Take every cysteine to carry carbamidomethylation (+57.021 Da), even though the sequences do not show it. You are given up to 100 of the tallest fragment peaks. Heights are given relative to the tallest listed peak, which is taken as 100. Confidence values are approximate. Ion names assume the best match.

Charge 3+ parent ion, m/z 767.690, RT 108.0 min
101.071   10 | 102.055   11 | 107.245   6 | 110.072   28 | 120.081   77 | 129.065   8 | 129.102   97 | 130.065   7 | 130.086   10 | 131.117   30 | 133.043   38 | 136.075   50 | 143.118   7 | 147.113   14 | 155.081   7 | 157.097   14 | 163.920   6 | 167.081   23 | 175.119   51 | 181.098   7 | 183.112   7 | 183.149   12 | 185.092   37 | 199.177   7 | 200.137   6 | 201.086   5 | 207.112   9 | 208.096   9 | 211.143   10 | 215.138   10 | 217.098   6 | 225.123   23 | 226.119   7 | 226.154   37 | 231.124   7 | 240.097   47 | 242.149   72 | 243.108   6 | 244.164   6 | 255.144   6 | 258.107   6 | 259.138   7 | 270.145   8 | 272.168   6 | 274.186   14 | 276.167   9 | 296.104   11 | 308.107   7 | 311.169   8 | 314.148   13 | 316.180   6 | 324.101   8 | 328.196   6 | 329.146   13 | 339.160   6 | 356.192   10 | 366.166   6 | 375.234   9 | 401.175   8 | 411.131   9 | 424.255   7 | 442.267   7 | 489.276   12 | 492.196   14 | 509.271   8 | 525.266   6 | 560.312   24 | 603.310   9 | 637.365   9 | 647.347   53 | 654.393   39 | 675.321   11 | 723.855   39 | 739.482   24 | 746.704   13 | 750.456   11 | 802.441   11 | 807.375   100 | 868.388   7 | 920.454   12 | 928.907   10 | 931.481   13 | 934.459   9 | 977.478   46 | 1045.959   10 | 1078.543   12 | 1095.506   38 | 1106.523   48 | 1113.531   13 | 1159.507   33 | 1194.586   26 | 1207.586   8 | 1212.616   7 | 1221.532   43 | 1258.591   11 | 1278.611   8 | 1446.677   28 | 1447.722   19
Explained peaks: 102.055 -> immonium E | 120.081 -> immonium F | 133.043 -> immonium C(cam) | 136.075 -> immonium Y | 175.119 -> y1 | 183.149 -> a2 | 211.143 -> b2 | 259.138 -> y2-NH3 | 276.167 -> y2 | 375.234 -> y3 | 411.131 -> int CYS | 489.276 -> y4 | 560.312 -> y5 | 647.347 -> y6 | 675.321 -> y12++ | 723.855 -> y13++ | 807.375 -> y7 | 920.454 -> y8 | 928.907 -> y16++ | 977.478 -> y9 | 1045.959 -> y18++ | 1106.523 -> y10 | 1221.532 -> y11 | 1446.677 -> y13
Top hit: IPSFCYSPKDEGLCSANVTR (confidence 99%)
Molecular formula: C98H153N27O33S2
Share of listed intensity explained: 40%
Bonds covered: 15 of 19
Protein's organism: Homo sapiens
Neutral mass: 2300.048 Da
Order not fixed by the main ion series: I1-P2, S3-F4, C5-S7

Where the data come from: The sample material stems from Homo sapiens. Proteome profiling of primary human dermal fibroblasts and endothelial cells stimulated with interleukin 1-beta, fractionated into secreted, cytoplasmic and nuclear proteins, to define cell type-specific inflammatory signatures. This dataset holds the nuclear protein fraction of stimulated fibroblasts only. Recorded for this sample: material: fibroblast cells; treatment: interleukin 1-beta; extract: nuclear protein fraction; method: data-dependent LC-MS/MS, Q Exactive, label-free. Proteolytic enzyme: trypsin. Fragmented by HCD.